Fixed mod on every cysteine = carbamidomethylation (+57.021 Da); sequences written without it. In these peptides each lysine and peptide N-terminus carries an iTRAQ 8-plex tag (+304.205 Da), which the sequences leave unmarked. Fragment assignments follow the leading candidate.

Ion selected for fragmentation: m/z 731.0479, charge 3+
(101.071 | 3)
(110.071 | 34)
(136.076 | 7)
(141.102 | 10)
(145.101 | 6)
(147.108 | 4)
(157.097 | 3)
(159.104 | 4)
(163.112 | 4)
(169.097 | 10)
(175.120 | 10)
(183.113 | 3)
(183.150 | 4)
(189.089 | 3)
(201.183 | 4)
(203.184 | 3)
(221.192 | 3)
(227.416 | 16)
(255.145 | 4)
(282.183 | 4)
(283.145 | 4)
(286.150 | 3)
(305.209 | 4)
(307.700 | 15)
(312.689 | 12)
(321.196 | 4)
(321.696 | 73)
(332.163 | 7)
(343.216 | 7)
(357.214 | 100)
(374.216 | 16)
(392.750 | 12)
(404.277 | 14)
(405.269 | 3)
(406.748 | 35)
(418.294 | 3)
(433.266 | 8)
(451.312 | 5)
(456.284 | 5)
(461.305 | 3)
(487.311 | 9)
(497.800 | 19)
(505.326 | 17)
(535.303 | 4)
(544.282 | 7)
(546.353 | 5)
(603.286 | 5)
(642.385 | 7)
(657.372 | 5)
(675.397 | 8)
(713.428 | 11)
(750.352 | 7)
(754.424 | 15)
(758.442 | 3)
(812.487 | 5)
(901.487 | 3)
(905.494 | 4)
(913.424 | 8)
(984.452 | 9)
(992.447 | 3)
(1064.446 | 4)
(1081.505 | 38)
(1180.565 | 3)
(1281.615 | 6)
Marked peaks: 175.120 (y1 +R) | 544.282 (y6) | 657.372 (y7 +L) | 754.424 (y8 +P) | 901.487 (y9 +F) | 433.266 (b1 +Q) | 546.353 (b2 +L) | 675.397 (b3 +E) | 905.494 (b5 +TE) | 255.145 (y2-NH3) | 750.352 (y15-NH3²⁺) | 758.442 (b4-H2O) | 405.269 (a1) | 101.071 (imm. Q)
Potential peptides:
#1 QLETEDQAAFPLGGASPR (high, 90%)
Modified residues: only the fixed ones; Chemical formula: C88[13C]7H151N26[15N]O32; Intensity explained: 13%; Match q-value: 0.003; Measured neutral mass: 2190.122 Da

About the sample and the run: The sample analysed here came from Capra hircus. Sample conditions: strain: Anhui white goat; material: ovary; itraq mix: prepubertal and pubertal ovaries. Protease: trypsin. Spectrometer: Q Exactive HF.